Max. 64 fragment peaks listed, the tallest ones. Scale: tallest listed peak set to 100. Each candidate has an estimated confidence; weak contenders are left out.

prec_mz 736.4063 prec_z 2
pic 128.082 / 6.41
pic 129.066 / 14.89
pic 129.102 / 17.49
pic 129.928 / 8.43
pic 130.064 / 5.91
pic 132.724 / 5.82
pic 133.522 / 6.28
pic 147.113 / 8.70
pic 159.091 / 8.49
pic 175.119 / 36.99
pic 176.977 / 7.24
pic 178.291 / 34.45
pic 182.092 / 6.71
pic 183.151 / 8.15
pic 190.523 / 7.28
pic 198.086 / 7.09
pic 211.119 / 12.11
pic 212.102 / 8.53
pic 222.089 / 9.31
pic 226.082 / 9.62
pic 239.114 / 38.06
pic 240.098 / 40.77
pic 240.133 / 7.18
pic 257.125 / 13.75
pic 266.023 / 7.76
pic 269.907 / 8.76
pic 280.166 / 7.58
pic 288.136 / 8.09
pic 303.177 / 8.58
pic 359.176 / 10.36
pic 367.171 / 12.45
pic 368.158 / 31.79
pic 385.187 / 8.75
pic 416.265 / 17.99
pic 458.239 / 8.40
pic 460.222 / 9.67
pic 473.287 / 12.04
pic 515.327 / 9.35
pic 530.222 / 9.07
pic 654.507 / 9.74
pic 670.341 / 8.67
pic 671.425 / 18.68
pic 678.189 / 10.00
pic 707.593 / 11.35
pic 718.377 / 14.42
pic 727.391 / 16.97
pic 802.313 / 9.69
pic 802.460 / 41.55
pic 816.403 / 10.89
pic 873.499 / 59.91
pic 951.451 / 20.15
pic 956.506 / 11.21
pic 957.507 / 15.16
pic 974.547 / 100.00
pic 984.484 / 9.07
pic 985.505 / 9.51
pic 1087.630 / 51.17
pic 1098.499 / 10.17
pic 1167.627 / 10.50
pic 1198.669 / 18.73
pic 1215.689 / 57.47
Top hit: QQQLTAMK[Formyl]VIQR - about even, 45%; QQQLTAMK[Formyl]VLQR - about even, 45%
Interpreted peaks, taking the likeliest candidate: y1 = 175.119; b2-H2O = 239.114; b2-NH3 = 240.098; b2 = 257.125; MK[Formyl] internal = 288.136; y2 = 303.177; AMK[Formyl] internal = 359.176; b3-H2O = 367.171; b3-NH3 = 368.158; b3 = 385.187; y3 = 416.265; TAMK[Formyl] internal = 460.222; y4 = 515.327; y5 = 671.425; precursor-H2O^2 = 727.391; y6 = 802.460; y7 = 873.499; y8-NH3 = 957.507; y8 = 974.547; y9 = 1087.630; y10-NH3 = 1198.669; y10 = 1215.689

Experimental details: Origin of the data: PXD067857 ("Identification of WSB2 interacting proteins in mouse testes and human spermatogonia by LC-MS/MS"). Species in the dataset: Homo sapiens and Mus musculus. The sample was digested using trypsin. Analysis was carried out on Orbitrap Fusion Lumos. Fragments with a clear isotope pattern were recalculated as singly charged ions.